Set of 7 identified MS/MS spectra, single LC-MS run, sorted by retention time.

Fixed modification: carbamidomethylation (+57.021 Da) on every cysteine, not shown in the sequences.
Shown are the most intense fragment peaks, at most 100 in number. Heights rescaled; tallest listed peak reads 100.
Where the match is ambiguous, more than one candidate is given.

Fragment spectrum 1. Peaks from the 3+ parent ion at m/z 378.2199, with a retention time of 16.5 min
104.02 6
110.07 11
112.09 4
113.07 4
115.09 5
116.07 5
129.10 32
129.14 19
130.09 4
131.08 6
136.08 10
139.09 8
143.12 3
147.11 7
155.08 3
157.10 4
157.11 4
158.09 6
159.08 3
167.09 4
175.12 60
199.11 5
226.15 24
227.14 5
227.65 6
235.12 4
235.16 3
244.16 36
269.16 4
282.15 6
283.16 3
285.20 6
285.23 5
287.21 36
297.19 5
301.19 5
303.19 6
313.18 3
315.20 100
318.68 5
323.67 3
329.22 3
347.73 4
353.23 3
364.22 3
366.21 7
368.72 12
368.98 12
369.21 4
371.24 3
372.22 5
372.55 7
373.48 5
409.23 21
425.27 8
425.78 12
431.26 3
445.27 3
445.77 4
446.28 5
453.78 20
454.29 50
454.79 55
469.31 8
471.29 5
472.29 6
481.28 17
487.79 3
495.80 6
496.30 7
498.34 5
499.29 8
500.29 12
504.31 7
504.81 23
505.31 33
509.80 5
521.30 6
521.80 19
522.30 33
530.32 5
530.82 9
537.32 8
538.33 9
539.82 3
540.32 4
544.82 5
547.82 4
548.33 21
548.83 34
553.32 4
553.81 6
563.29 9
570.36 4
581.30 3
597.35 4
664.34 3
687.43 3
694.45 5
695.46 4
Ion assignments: 112.09 -> imm(R-NH3) | 129.10 -> y1-H2O | 130.09 -> y1-NH3 | 136.08 -> imm(Y) | 147.11 -> y1 | 226.15 -> y2-H2O | 227.14 -> y2-NH3 | 235.16 -> y4 2+ | 244.16 -> y2 | 282.15 -> b4 2+ | 323.67 -> b5-H2O 2+ | 372.22 -> parent-H2O 3+ | 372.55 -> parent-NH3 3+ | 469.31 -> y4 | 563.29 -> b4 | 570.36 -> y5 | 664.34 -> b5
Shortlist:
* RKYDTPKPK, probable
Calculated mass: 1131.6400 Da
Error: -1.9 ppm
Share of listed intensity explained: 16%
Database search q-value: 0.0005
Source protein: Translocon-associated protein subunit beta (Ssr2, Q9CPW5)
Location: 173-181
Order taken from the database: R1-D4, P6-K7

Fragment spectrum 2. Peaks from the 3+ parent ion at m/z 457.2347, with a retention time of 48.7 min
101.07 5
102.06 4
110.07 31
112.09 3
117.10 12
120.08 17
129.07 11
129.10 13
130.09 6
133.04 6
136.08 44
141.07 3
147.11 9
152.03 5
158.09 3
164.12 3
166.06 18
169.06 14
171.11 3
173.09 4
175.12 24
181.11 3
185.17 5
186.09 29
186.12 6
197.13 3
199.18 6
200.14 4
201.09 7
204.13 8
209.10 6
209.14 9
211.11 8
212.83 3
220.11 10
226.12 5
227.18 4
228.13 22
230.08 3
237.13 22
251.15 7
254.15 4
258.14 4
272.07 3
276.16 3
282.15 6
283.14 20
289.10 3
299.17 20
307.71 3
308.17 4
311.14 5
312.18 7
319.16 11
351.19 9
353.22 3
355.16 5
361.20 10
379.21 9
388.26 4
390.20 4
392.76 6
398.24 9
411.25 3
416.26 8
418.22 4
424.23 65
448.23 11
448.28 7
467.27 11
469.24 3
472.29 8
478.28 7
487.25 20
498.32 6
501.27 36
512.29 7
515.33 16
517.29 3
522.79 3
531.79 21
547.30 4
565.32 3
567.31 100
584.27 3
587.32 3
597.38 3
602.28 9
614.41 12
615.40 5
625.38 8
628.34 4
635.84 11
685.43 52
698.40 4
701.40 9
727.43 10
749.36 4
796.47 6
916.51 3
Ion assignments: 101.07 -> imm(Q) | 102.06 -> imm(E) | 110.07 -> imm(H) | 129.10 -> y1-H2O | 130.09 -> y1-NH3 | 133.04 -> imm(C(cam)) | 147.11 -> y1 | 251.15 -> b2 | 258.14 -> y2-NH3 | 361.20 -> b3-H2O | 379.21 -> b3 | 388.26 -> y3 | 478.28 -> b4 | 487.25 -> y8-H2O 2+ | 517.29 -> y4 | 547.30 -> b5-H2O | 565.32 -> b5 | 628.34 -> y5-NH3
Shortlist:
* HLQVSCQELQK, probable
Calculated mass: 1368.6820 Da
Error: +0.2 ppm
Share of listed intensity explained: 14%
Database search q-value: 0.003
Source protein: LRRN4 C-terminal-like protein (Lrrn4cl, Q3TYX2)
Location: 55-65
Order taken from the database: H1-L2, C6-Q7, L9-Q10

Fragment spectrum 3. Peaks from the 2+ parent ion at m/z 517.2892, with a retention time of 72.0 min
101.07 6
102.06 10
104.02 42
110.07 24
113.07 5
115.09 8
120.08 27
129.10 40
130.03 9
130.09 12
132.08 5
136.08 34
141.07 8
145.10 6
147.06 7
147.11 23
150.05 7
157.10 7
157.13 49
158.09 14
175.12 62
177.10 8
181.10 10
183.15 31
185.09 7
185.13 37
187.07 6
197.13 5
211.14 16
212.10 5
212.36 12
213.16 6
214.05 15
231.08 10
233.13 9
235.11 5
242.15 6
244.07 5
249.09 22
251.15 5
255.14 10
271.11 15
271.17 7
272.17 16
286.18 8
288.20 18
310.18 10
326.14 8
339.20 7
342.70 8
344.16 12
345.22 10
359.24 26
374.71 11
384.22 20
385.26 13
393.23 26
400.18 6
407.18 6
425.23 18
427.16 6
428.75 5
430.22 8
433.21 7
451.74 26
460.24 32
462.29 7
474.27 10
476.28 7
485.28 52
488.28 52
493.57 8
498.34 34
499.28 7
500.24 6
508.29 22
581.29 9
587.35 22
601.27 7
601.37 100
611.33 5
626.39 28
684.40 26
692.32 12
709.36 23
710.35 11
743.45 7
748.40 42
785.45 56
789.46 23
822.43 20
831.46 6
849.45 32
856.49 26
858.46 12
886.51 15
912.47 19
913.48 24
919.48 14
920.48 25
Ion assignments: 102.06 -> imm(E) | 157.13 -> a2 | 158.09 -> y1-NH3 | 175.12 -> y1 | 185.13 -> b2 | 271.17 -> y2-NH3 | 286.18 -> b3 | 288.20 -> y2 | 342.70 -> y6-CH4SO 2+ | 359.24 -> y3 | 374.71 -> y6 2+ | 393.23 -> y7-CH4SO 2+ | 425.23 -> y7 2+ | 433.21 -> b4 | 451.74 -> y8-H2O 2+ | 488.28 -> y4 | 508.29 -> parent-H2O 2+ | 601.37 -> y5 | 684.40 -> y6-CH4SO | 748.40 -> y6 | 785.45 -> y7-CH4SO | 849.45 -> y7 | 856.49 -> y8-CH4SO | 920.48 -> y8
Shortlist:
* LATM[Oxidation]LEALR, secure
Calculated mass: 1032.5638 Da
Error: +0.1 ppm
Share of listed intensity explained: 41%
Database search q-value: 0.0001
Source protein: Caveolae-associated protein 3 (Cavin3, Q91VJ2)
Location: 32-40
Order taken from the database: none
Probably mixed in: M[Oxidation]PYQILPR, 2+, precursor 517.28. Ions: 272.17 -> y2 | 385.26 -> y3 | 498.34 -> y4 | 626.39 -> y5 | 789.46 -> y6 | 886.51 -> y7

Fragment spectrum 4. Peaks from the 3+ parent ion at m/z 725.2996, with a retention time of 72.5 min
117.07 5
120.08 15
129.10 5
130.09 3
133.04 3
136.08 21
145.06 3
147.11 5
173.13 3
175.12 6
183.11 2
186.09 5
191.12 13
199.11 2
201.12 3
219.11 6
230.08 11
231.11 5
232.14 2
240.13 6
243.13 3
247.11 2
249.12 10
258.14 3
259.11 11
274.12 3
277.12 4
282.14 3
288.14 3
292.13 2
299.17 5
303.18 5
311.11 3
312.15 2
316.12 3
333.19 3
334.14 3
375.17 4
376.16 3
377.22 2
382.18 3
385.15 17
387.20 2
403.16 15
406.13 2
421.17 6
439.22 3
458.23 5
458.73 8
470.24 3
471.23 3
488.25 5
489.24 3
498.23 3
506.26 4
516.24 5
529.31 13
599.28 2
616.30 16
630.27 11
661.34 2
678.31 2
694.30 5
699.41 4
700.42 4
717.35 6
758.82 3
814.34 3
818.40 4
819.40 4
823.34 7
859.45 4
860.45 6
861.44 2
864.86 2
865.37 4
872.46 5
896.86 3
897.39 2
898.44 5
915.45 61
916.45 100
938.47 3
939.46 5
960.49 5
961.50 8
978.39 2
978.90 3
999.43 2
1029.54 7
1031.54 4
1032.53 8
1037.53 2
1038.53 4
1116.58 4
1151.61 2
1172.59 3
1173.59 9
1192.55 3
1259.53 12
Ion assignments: 120.08 -> imm(F) | 129.10 -> y1-H2O | 130.09 -> y1-NH3 | 133.04 -> imm(C(cam)) | 136.08 -> imm(Y) | 147.11 -> y1 | 191.12 -> a2 | 219.11 -> b2 | 258.14 -> y2-H2O | 382.18 -> b3 | 439.22 -> y3 | 630.27 -> y9 2+ | 694.30 -> y11 2+ | 758.82 -> y12 2+ | 814.34 -> y13-H2O 2+ | 823.34 -> y13 2+ | 864.86 -> y14-CH4SO 2+ | 865.37 -> y14-CH4SO 2+ isotope | 896.86 -> y14 2+ | 978.39 -> y15 2+ | 978.90 -> y15 2+ isotope | 999.43 -> y7 | 1259.53 -> y9
Shortlist:
* AFYM[Oxidation]EEGAPYCERDYEK, secure
Calculated mass: 2172.8769 Da
Error: +0.1 ppm
Share of listed intensity explained: 21%
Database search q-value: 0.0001
Source protein: PDZ and LIM domain protein 7 (Pdlim7, Q3TJD7)
Location: 378-394
Order taken from the database: A1-F2, G7-A8, P9-Y10, C11-D14, Y15-E16
Probably mixed in: GSLCATCGLPVTGR, 2+, precursor 724.85. Ions: 145.06 -> b2 | 175.12 -> y1 | 232.14 -> y2 | 333.19 -> y3 | 529.31 -> y5 | 699.41 -> y7 | 859.45 -> y8 | 960.49 -> y9

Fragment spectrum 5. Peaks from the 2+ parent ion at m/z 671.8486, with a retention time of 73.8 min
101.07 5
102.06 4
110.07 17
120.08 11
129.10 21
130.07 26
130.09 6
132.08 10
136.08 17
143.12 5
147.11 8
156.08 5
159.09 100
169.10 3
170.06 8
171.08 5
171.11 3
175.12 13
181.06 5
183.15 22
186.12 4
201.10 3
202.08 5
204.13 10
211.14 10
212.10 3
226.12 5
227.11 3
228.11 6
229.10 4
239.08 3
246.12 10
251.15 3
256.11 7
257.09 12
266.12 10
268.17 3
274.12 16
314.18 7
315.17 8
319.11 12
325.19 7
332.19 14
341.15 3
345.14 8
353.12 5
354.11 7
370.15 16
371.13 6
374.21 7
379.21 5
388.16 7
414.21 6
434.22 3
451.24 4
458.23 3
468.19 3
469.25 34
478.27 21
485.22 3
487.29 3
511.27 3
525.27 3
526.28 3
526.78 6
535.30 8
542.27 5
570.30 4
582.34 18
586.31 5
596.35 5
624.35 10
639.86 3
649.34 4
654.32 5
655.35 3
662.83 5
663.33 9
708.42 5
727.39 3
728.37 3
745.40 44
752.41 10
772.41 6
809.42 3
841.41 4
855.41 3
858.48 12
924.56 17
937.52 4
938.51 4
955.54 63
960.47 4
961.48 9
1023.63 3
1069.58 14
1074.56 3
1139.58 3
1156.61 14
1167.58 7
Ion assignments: 101.07 -> imm(Q) | 110.07 -> imm(H) | 129.10 -> y1-H2O | 130.09 -> y1-NH3 | 136.08 -> imm(Y) | 147.11 -> y1 | 159.09 -> imm(W) | 183.15 -> int(PI-CO) | 186.12 -> y2-H2O | 202.08 -> int(SN) | 204.13 -> y2 | 211.14 -> int(PI) | 212.10 -> int(NP) | 246.12 -> a2 | 251.15 -> int(LH) | 256.11 -> b2-H2O | 266.12 -> int(HQ) | 274.12 -> b2 | 314.18 -> y3-H2O | 315.17 -> y3-NH3 | 325.19 -> int(NPI) | 332.19 -> y3 | 370.15 -> b3-H2O | 371.13 -> b3-NH3 | 374.21 -> int(PIY) | 388.16 -> b3 | 414.21 -> int(YLH) | 451.24 -> y4-H2O | 468.19 -> b4-NH3 | 469.25 -> y4 | 478.27 -> y8 2+ | 485.22 -> b4 | 487.29 -> int(PIYL) | 526.78 -> y9-NH3 2+ | 535.30 -> y9 2+ | 542.27 -> int(YLHQ) | 570.30 -> y10-NH3 2+ | 582.34 -> y5 | 624.35 -> int(PIYLH) | 663.33 -> parent-NH3 2+ | 728.37 -> y6-NH3 | 745.40 -> y6 | 752.41 -> int(PIYLHQ) | 858.48 -> y7 | 938.51 -> y8-NH3 | 955.54 -> y8 | 1069.58 -> y9 | 1156.61 -> y10
Shortlist:
* WSNPIYLHQGK, secure
Calculated mass: 1341.6830 Da
Error: -0.2 ppm
Share of listed intensity explained: 69%
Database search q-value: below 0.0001
Source protein: Uroplakin-3b (Upk3b, Q80YF6)
Location: 171-181
Order taken from the database: none

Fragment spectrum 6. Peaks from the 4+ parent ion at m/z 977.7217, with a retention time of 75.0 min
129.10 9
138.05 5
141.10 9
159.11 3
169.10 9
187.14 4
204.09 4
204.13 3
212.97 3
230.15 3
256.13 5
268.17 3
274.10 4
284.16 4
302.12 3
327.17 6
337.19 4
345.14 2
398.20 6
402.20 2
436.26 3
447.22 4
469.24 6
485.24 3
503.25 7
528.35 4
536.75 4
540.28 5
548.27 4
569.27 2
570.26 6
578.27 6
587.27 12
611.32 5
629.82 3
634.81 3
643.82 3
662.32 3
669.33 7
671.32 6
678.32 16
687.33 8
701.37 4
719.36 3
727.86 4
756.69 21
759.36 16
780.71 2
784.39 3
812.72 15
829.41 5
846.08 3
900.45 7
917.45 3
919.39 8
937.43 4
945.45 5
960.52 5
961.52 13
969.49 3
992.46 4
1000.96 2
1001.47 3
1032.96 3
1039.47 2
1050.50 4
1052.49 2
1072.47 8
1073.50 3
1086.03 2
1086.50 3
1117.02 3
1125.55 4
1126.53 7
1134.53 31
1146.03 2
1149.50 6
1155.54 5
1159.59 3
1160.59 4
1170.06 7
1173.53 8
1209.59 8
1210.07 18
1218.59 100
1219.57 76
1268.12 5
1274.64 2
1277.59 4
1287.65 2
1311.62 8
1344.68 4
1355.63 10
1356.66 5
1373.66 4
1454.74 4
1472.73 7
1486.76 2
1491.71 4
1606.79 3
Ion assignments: 129.10 -> y1-H2O | 141.10 -> int(PA-CO) | 169.10 -> int(PA) | 204.13 -> y2 | 230.15 -> b2 | 256.13 -> int(PAS) | 268.17 -> int(VPA) | 274.10 -> int(GDT) | 284.16 -> int(SVP) | 327.17 -> b7-H2O 2+ | 337.19 -> int(PAPA) | 345.14 -> int(TNE) | 398.20 -> int(PASAA) | 402.20 -> b4 | 436.26 -> int(PAPAV) | 447.22 -> y4 | 485.24 -> b5-H2O | 503.25 -> b5 | 536.75 -> b12 2+ | 548.27 -> y5 | 578.27 -> b13-H2O 2+ | 587.27 -> b13 2+ | 634.81 -> b14-H2O 2+ | 643.82 -> b14 2+ | 662.32 -> y6 | 678.32 -> b15-H2O 2+ | 687.33 -> b15 2+ | 727.86 -> b16-H2O 2+ | 756.69 -> y20 3+ | 759.36 -> y7 | 812.72 -> y22 3+ | 829.41 -> b9 | 900.45 -> b10 | 919.39 -> y8 | 992.46 -> y17-NH3 2+ | 1000.96 -> y17 2+ | 1001.47 -> y17 2+ isotope | 1050.50 -> y18 2+ | 1072.47 -> b12 | 1125.55 -> y20-H2O 2+ | 1134.53 -> y20 2+ | 1149.50 -> y10 | 1155.54 -> b13-H2O | 1170.06 -> y21 2+ | 1173.53 -> b13 | 1209.59 -> y22-H2O 2+ | 1210.07 -> y22-NH3 2+ | 1218.59 -> y22 2+ | 1268.12 -> y23 2+ | 1277.59 -> y11 | 1311.62 -> y24 2+ | 1355.63 -> b15-H2O | 1373.66 -> b15 | 1454.74 -> b16-H2O | 1472.73 -> b16 | 1491.71 -> y13
Shortlist:
* TKGDTPASAAGDTLSVPAPAVQHEDTIKTECPNTNEGK, secure
Calculated mass: 3906.8542 Da
Error: +0.9 ppm
Share of listed intensity explained: 66%
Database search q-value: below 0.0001
Order taken from the database: T1-K2, G3-D4, P6-A9, G11-D12, P19-A20, Q22-D25, T26-I27, T29-E30, N35-E36, G37-K38

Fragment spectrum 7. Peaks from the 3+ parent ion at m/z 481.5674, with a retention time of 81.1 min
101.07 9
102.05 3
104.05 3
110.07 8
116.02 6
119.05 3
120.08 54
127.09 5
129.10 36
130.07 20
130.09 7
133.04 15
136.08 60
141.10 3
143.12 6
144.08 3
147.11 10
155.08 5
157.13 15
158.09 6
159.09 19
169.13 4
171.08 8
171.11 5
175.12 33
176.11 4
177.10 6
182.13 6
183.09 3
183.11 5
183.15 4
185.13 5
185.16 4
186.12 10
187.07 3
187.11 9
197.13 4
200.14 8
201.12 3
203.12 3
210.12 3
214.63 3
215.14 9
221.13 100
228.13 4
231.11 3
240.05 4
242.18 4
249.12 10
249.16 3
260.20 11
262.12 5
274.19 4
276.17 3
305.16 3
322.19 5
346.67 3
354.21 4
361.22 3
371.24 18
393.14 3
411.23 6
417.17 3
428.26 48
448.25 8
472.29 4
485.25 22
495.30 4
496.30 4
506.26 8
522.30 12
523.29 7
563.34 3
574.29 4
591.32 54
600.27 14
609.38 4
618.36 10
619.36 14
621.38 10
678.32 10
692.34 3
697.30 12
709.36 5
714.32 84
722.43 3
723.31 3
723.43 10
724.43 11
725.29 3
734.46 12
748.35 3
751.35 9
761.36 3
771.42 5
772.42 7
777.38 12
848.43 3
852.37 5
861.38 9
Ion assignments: 102.05 -> imm(E) | 120.08 -> imm(F) | 133.04 -> imm(C(cam)) | 136.08 -> imm(Y) | 158.09 -> y1-NH3 | 159.09 -> imm(W) | 175.12 -> y1 | 186.12 -> y3 2+ | 214.63 -> y4 2+ | 274.19 -> y2 | 276.17 -> b2 | 346.67 -> b5 2+ | 354.21 -> y3-NH3 | 371.24 -> y3 | 411.23 -> y4-NH3 | 417.17 -> int(TEW) | 428.26 -> y4 | 506.26 -> b4 | 574.29 -> y5-NH3 | 591.32 -> y5 | 692.34 -> b5 | 751.35 -> y6 | 852.37 -> b6
Shortlist:
* KFTEWCYGPVR, secure
Calculated mass: 1441.6813 Da
Error: -0.6 ppm
Share of listed intensity explained: 35%
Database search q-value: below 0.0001
Source protein: Transient receptor potential cation channel subfamily V member 2 (Trpv2, Q9WTR1)
Location: 324-334
Order taken from the database: K1-F2, T3-E4

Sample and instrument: Sample: Mus musculus. Sample conditions: genotype: wild type; material: bladder; extract: integral membrane fraction (carbonate-extracted); time: adult. Enzyme: trypsin.